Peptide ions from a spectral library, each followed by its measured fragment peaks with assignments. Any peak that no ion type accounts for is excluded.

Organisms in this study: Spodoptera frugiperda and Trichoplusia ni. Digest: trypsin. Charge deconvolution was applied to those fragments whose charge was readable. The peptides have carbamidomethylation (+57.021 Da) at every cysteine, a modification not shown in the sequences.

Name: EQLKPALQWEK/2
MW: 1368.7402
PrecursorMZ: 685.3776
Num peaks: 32
129.10 265 y1-H2O
130.09 27 y1-NH3
147.11 58 y1
159.09 78 Imm-W
240.10 166 b2-H2O
241.08 15 b2-NH3
242.15 25 QL internal
242.19 107 LK internal
258.11 303 b2
258.14 60 y2-H2O
276.15 45 y2
282.18 40 PAL internal
325.19 27 b6-H2O++
353.18 48 b3-H2O
371.19 46 b3
410.24 82 PALQ internal
436.24 15 y7++
462.23 115 y3
573.27 15 y4-NH3
590.29 52 y4
596.32 57 PALQW internal
703.38 39 y5
725.36 66 PALQWE internal
774.41 37 y6
853.46 33 y7-H2O
854.44 42 y7-NH3
871.47 999 y7
908.52 30 b8
999.56 203 y8
1112.65 137 y9
1222.70 23 y10-H2O
1369.75 252 p
Probability correct: 0.99

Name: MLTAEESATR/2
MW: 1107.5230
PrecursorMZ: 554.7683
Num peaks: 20
145.10 27 TA-CO internal
173.09 30 TA internal
197.13 16 LT-H2O internal
215.14 32 LT internal
217.14 566 a2
245.13 160 b2
302.13 17 TAE internal
328.17 36 b3-H2O
346.18 35 b3
399.20 44 b4-H2O
423.70 57 y8-H2O++
434.24 97 y4
480.25 33 y9-H2O++
545.77 56 p-H2O++
563.28 154 y5
692.32 329 y6
763.36 385 y7
847.39 29 y8-NH3
864.41 999 y8
977.49 166 y9
Probability correct: 0.99